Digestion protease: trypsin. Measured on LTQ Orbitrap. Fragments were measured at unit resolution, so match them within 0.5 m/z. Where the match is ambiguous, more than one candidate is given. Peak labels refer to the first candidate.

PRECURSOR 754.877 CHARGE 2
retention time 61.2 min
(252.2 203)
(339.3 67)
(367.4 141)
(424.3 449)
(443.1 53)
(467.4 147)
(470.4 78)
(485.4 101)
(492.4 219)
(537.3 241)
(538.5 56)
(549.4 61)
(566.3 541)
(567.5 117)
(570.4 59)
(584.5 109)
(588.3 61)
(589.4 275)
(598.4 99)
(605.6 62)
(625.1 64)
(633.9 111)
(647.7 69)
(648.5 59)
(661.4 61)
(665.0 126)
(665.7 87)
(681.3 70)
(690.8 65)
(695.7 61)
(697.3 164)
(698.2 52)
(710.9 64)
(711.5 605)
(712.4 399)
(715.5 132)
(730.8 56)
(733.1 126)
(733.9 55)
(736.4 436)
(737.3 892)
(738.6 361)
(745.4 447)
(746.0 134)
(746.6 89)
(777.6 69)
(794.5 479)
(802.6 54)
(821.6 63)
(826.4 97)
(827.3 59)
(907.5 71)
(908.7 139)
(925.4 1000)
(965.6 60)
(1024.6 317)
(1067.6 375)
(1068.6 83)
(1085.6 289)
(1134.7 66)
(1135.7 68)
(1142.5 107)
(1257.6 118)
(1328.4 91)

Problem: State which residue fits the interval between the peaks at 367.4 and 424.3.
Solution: The separation is 56.9, consistent with glycine (G) at residue mass 57.0.

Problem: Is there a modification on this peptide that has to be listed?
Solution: Yes, it has a heavy SILAC label on R13.

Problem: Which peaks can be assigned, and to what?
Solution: 925.4 is y8 | 566.3 is b5-H2O | 794.5 is y7 | 424.3 is y4 | 745.4 is prec-H2O^2 | 1067.6 is b9-H2O | 1024.6 is y9 | 1085.6 is b9 | 537.3 is y5 | 252.2 is y2 | 697.3 is b6-H2O | 467.4 is b4-H2O | 367.4 is y3 | 715.5 is b6 | 1257.6 is b11 | 633.9 is y11^2 | 584.5 is b5 | 1142.5 is b10 | 485.4 is b4 | 826.4 is b7-H2O | 665.7 is y6 | 907.5 is y8-H2O | 1135.7 is y10-NH3 | 339.3 is b3-H2O | 1134.7 is y10-H2O | 827.3 is b7-H2O iso1 | 538.5 is y5 iso1 | 698.2 is b6-H2O iso1

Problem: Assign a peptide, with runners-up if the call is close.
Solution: ELNQVMEQLGDAR[+6.0201], very high, 99%

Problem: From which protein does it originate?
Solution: Structural maintenance of chromosomes protein 1A (Smc1a, Q9CU62), residues 476 to 488.

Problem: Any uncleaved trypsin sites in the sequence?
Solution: Zero missed sites.

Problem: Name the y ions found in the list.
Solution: y2, y3, y4, y5, y6, y7, y8, y9 and y11.

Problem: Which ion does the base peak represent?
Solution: m/z 925.4: y8, the last 8 residues (MEQLGDAR), charge 1+.